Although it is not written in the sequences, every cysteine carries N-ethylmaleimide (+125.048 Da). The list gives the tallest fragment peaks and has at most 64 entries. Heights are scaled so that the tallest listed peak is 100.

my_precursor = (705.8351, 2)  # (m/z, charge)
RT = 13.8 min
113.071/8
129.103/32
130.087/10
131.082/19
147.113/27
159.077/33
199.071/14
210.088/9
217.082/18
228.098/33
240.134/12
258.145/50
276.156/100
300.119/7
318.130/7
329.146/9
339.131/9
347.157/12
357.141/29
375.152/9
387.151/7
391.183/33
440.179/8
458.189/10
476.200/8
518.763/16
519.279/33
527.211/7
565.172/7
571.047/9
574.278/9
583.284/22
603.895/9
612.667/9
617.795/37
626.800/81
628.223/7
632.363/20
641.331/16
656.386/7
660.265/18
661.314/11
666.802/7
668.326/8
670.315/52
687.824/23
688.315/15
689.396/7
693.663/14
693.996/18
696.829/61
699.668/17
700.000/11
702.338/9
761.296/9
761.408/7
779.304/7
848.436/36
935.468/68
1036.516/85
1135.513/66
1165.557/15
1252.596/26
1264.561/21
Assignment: ASSETSSEIKDEK (high)
Modified residues: none
Calculated monoisotopic mass: 1409.6522 Da
Precursor mass error: +2.5 ppm
Backbone bonds with an ion: 12 of 12
Protein match: Histone deacetylase HDAC1 (HDAC1, Q94517)
Protein positions: 453-465
Protein's organism: Drosophila melanogaster
Neutral mass: 1409.656 Da
Order taken from the database: none
Assignments: y_1 +K = 147.113, y_2 +E = 276.156, y_3 +D = 391.183, y_4 +K = 519.279, y_5 +I = 632.363, y_6 +E = 761.408, y_7 +S = 848.436, y_8 +S = 935.468, y_9 +T = 1036.516, y_9 2+ = 518.763, y_10 +E = 1165.557, y_10 2+ = 583.284, y_11 +S = 1252.596, y_11 2+ = 626.800, y_12 2+ +S = 670.315, b_2 +AS = 159.077, b_4 +SE = 375.152, b_5 +T = 476.200, b_8 +SSE = 779.304, b_11 +IKD = 1135.513, b_12 +E = 1264.561, y_1-H2O = 129.103, y_1-NH3 = 130.087, y_2-H2O = 258.145, y_10-H2O 2+ = 574.278, y_11-H2O 2+ = 617.795, y_12-H2O 2+ = 661.314, b_3-H2O = 228.098, b_4-H2O = 357.141, b_5-H2O = 458.189, b_8-H2O = 761.296, a_2 = 131.082, a_4 = 347.157, prec-H2O 2+ = 696.829, int(SE-H2O) = 199.071, int(SE) = 217.082, int(SET-H2O) = 300.119, int(SET) = 318.130

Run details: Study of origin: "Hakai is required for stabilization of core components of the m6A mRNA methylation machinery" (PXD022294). organism=Drosophila melanogaster. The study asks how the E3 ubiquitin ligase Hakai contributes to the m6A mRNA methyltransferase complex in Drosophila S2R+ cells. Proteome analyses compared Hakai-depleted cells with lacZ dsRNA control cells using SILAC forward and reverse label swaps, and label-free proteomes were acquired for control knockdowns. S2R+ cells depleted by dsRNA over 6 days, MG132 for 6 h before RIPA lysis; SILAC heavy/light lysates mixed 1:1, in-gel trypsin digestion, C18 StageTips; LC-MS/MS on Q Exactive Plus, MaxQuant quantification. The sample: strain: S2R+; material: cells; silac mix: Hakai knockdown (heavy) vs lacZ control knockdown (light), forward. Protease for the digest: trypsin. Spectra were acquired by HCD fragmentation; the instrument was Q Exactive Plus.